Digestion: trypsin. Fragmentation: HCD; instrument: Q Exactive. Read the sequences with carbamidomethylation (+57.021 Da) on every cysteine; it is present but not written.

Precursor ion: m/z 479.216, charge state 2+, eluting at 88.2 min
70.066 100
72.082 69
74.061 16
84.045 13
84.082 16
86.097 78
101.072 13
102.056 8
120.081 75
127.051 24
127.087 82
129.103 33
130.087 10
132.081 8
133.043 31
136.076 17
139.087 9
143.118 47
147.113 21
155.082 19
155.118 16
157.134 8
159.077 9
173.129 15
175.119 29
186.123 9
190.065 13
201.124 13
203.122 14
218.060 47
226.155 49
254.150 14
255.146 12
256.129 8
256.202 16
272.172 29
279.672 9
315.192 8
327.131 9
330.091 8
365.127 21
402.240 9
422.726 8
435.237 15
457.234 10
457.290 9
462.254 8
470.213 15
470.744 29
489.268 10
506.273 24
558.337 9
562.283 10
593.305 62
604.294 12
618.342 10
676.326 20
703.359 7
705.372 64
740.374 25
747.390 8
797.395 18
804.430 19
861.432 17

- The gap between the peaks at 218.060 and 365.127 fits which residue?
  The separation is 147.067, consistent with phenylalanine (F) at residue mass 147.068.

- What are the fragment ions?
  - 70.066: immonium P
- 120.081: immonium F
- 133.043: a1
- 136.076: immonium Y
- 175.119: y1
- 190.065: a2
- 218.060: b2
- 255.146: y2-NH3
- 272.172: y2
- 365.127: b3
- 435.237: y3
- 470.213: prec-H2O++
- 506.273: y4
- 593.305: y5
- 740.374: y6
- 797.395: y7

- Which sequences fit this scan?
  1) CGFSAYPR - confident, 99%

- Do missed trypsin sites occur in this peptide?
  No, none.